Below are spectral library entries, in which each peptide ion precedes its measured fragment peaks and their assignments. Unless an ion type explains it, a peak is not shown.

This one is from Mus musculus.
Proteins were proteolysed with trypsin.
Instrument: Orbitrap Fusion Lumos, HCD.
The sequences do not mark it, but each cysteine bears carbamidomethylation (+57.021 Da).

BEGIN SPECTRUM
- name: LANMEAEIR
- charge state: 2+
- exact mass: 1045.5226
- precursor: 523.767
# mass;intensity;Ion
157.1333;48.9;a2
175.1191;18.4;y1
185.1279;31.5;b2
186.0872;4.8;internal AN
218.0959;12.6;internal NM-CO
246.0906;10.1;internal NM
288.2035;15.3;y2
299.1710;25.1;b3
488.2847;38.5;y4
599.3173;6.5;y5-H2O
617.3248;62.3;y5
748.3670;46.0;y6
862.4073;100.0;y7
916.4210;15.3;y8-NH3
933.4446;47.6;y8
END SPECTRUM
Estimated probability: 0.99